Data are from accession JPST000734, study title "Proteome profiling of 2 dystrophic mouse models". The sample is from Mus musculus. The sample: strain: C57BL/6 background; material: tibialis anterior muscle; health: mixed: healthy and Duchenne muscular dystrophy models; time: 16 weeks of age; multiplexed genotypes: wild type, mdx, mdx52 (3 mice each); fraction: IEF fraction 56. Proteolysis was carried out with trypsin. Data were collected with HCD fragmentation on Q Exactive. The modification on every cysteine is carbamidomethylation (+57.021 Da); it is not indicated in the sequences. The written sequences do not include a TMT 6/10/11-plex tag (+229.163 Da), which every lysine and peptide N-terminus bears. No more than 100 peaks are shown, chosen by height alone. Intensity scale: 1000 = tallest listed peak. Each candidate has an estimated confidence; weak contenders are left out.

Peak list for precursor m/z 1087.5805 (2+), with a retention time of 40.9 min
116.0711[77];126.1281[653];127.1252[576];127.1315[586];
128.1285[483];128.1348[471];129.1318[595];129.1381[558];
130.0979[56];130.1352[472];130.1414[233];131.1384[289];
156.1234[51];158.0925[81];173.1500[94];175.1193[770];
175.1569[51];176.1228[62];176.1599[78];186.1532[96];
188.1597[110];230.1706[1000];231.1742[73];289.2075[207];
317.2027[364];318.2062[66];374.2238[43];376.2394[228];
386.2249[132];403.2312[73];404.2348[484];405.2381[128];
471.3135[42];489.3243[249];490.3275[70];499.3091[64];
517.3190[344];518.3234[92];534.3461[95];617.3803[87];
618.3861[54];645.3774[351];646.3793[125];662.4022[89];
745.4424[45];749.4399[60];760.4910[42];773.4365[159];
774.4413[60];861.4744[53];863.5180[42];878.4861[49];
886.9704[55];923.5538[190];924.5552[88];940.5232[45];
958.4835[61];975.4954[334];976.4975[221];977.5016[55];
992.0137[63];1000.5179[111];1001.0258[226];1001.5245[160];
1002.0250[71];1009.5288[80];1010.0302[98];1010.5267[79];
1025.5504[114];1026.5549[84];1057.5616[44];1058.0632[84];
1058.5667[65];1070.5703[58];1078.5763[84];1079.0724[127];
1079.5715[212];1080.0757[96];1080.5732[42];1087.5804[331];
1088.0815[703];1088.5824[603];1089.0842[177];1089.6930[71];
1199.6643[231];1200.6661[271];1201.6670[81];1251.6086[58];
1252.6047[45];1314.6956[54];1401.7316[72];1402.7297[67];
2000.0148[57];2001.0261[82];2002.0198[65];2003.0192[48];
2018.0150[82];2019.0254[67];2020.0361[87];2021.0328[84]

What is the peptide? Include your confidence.
SSLQQSDFEYKLDR (secure, 99%)

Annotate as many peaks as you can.
126.1281,tag reporter
127.1252,tag reporter
127.1315,tag reporter
128.1285,tag reporter
128.1348,tag reporter
129.1318,tag reporter
129.1381,tag reporter
130.1352,tag reporter
130.1414,tag reporter
131.1384,tag reporter
158.0925,y1-17
175.1193,y1
176.1228,y1 13C
230.1706,cleaved tag
231.1742,cleaved tag 13C
289.2075,a1
317.2027,b1
318.2062,b1 13C
376.2394,a2
386.2249,b2-18
403.2312,y3
404.2348,b2
405.2381,b2 13C
489.3243,a3
490.3275,a3 13C
499.3091,b3-18
517.3190,b3
518.3234,b3 13C
617.3803,a4
618.3861,a4 13C
645.3774,b4
646.3793,b4 13C
745.4424,a5
749.4399,internal YKLD
760.4910,y4
773.4365,b5
774.4413,b5 13C
923.5538,y5
924.5552,y5 13C
975.4954,b7
976.4975,b7 13C
977.5016,b7 13C2
992.0137,b13-17^2
1000.5179,b13^2
1001.0258,b13^2 13C
1001.5245,b13^2 13C2
1002.0250,b13^2 13C3
1078.5763,parent-18^2
1079.0724,parent-17^2
1079.5715,parent-17^2 13C
1080.0757,parent-17^2 13C2
1080.5732,parent-17^2 13C3
1087.5804,parent^2
1088.0815,parent^2 13C
1088.5824,parent^2 13C2
1089.0842,parent^2 13C3
1199.6643,y7
1200.6661,y7 13C
1201.6670,y7 13C2
1251.6086,b9
1252.6047,b9 13C
1314.6956,y8
1401.7316,y9
1402.7297,y9 13C